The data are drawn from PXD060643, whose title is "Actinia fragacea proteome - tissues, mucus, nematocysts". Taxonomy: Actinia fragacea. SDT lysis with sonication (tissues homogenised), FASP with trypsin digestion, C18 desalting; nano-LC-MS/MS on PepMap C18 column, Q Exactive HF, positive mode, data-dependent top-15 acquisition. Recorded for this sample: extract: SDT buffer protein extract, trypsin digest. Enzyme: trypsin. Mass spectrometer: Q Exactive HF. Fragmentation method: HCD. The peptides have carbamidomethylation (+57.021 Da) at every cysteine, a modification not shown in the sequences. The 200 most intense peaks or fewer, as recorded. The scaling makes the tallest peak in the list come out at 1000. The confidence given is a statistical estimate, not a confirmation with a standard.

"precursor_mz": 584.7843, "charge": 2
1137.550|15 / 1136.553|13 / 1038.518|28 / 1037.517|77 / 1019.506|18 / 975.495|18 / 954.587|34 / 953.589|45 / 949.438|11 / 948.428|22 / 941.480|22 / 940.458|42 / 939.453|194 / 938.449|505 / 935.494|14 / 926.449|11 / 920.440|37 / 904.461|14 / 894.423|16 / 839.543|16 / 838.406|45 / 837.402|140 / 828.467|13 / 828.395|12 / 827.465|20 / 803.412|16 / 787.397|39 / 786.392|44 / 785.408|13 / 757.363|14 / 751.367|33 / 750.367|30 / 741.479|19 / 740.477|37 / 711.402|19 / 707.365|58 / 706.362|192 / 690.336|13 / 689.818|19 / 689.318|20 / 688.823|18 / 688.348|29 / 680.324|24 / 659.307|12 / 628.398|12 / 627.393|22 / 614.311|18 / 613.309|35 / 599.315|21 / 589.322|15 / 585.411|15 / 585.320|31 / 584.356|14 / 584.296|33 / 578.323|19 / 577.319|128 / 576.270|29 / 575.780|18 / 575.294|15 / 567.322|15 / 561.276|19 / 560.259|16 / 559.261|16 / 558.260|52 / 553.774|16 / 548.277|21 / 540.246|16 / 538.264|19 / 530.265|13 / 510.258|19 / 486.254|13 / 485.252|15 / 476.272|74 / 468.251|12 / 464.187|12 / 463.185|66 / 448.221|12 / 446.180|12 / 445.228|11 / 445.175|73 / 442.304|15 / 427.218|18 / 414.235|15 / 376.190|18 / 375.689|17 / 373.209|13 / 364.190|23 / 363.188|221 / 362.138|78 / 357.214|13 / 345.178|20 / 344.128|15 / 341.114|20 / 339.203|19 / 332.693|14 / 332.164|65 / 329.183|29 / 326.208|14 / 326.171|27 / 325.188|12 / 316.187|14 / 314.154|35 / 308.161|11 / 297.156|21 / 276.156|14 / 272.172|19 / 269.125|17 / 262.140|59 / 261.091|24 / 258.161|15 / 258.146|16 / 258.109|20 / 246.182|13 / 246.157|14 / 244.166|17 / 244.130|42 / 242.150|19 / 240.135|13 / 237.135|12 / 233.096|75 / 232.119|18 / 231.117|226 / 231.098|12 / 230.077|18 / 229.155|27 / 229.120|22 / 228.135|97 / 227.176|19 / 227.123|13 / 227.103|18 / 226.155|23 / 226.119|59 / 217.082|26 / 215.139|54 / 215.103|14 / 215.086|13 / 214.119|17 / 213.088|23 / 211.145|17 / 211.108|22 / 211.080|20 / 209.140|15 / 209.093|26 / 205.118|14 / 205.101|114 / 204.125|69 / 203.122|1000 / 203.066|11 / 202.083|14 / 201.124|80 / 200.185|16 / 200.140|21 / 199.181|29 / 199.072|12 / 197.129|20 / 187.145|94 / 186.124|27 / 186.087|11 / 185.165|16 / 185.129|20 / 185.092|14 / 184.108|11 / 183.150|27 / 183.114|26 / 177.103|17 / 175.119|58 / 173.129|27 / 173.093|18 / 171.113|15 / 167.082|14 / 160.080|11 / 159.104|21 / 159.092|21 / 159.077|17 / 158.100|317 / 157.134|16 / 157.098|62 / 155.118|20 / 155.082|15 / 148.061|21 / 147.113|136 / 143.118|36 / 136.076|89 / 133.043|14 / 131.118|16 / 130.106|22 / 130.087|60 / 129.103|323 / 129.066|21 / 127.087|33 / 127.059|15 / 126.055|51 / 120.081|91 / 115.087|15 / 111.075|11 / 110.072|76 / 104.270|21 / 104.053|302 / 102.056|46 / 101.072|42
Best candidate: MVTMETITDK (0.99)
Modifications: none; Elemental formula: C48H85N11O18S2; Calculated monoisotopic mass: 1167.5515 Da; Explained intensity: 59%; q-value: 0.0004; Observed mass: 1167.554 Da; Stretches of unproven order: none
What each peak is:
203.122  a2
938.449  y8
129.103  y1-H2O
104.053  M immonium
231.117  b2
363.188  y3
939.453  y8 iso1
706.362  y6
837.402  y7
147.113  y1
577.319  y5
205.101  int(TM-CO)
187.145  int(TI-CO)
201.124  int(VT)
362.138  int(TME)
1037.517  y9
233.096  int(TM)
476.272  y4
204.125  a2 iso1
463.185  int(TMET)
332.164  b3
130.087  y1-NH3
262.140  y2
707.365  y6 iso1
215.139  int(TI)
102.056  E immonium
838.406  y7 iso1
244.130  y2-H2O
940.458  y8 iso2
920.440  y8-H2O
314.154  b3-H2O
576.270  p-NH3^2+
688.348  y6-H2O
1038.518  y9 iso1
173.129  int(VT-CO)
217.082  int(TD)
183.114  int(VT-H2O)
261.091  int(ME)
364.190  y3 iso1
213.088  int(ET-H2O)
130.106  y1-H2O iso1
345.178  y3-H2O
197.129  int(TI-H2O)
578.323  y5 iso1
510.258  y9-H2O^2+
575.780  p-H2O^2+
232.119  b2 iso1
1019.506  y9-H2O
344.128  int(TME-H2O)
316.187  int(TIT)
215.086  int(TM-H2O)
199.072  int(TD-H2O)
464.187  int(TMET) iso1
231.098  int(ET)
445.228  int(ETIT)